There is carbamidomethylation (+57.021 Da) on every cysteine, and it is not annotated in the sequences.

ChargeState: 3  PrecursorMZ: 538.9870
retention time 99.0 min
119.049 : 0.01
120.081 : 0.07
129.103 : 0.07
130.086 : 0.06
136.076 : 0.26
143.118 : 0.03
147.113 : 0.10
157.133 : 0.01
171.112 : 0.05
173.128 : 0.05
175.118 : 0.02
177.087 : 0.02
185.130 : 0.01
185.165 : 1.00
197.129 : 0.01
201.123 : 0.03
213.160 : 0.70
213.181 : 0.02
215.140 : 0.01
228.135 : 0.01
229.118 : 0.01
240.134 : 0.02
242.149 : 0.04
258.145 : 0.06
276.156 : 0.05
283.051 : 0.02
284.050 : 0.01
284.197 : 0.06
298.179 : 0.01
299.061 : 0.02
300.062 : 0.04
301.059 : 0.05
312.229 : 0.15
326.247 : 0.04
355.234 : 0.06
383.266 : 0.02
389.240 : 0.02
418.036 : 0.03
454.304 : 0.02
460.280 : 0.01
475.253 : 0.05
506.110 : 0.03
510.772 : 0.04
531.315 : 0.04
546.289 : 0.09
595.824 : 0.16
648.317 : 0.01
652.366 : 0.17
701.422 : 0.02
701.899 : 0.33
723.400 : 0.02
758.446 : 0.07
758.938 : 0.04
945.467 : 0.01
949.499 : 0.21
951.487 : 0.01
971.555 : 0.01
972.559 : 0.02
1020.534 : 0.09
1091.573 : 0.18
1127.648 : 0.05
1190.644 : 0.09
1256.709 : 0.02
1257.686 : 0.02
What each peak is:
147.11 y1
276.16 y2
389.24 y3
460.28 y4
531.32 y5
701.42 y7
949.50 y9
475.25 y9²⁺
1020.53 y10
510.77 y10²⁺
1091.57 y11
546.29 y11²⁺
1190.64 y12
595.82 y12²⁺
652.37 y13²⁺
701.90 y14²⁺
758.45 y15²⁺
213.16 b2
312.23 b3
971.56 b10
129.10 y1-H2O
130.09 y1-NH3
258.15 y2-H2O
185.17 a2
143.12 internal VA-CO
157.13 internal IA-CO
171.11 internal VA
185.13 internal IA
240.13 internal AAP
242.15 internal VAA
284.20 internal LVA
326.25 internal LVL
355.23 internal LVAA
383.27 internal VLVA
972.56 b10 13C
Interpretation: VLVLVAAPEGIAALEK with a sodium ion in place of a proton (+21.982 Da); the site is not settled [0.90]
Source protein: Uracil phosphoribosyltransferase (upp, P0A8F2)
Position in protein: 156-171
Species: Escherichia coli

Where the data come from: Source species: Escherichia coli. Recorded for this sample: strain: K-12; material: cell pellet; medium: M9 minimal medium with glucose. The enzyme used for digestion was trypsin. Fragment spectra were generated by HCD and measured on Q Exactive Plus.